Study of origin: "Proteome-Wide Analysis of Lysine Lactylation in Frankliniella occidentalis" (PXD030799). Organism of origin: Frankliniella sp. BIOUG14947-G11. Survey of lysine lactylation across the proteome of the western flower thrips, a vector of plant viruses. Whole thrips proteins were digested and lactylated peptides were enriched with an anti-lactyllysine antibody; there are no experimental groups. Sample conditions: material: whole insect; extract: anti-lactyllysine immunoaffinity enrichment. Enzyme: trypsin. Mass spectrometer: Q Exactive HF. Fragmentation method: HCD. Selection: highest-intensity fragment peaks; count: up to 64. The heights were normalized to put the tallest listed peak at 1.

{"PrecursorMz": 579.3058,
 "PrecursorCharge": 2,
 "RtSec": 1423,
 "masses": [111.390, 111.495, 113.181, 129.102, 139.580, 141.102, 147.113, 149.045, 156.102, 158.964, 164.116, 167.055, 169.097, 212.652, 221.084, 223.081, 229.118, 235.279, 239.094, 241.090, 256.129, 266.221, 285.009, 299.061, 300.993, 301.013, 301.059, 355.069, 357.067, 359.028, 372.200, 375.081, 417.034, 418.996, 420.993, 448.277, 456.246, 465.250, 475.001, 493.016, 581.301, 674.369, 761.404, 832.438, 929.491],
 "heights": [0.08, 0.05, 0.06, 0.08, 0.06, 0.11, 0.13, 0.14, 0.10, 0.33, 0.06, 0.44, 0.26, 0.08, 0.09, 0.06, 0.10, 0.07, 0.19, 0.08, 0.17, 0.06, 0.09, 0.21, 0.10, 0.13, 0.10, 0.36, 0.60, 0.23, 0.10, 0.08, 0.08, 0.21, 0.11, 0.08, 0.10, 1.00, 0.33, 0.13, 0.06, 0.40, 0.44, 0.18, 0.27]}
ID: LDPASPETK[Lactyl]K
Estimated confidence: high
Precursor mass error: -0.4 ppm
Matched intensity: 37%
Backbone bonds with an ion: 6 of 9
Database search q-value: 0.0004
From protein: Elongation factor 1-gamma (LOC113205514, A0A6J1S7G2)
Measured neutral mass: 1156.597 Da
Residues whose order the peaks leave open: L1-D2, P6-E7, T8-K9
Peak assignments: 147.113: y1+, 448.277: y3+, 674.369: y5+, 761.404: y6+, 832.438: y7+, 929.491: y8+, 465.250: y8++, 229.118: b2+, 129.102: y1-H2O+, 372.200: y6-H2O++, 456.246: y8-H2O++, 256.129: int. PAS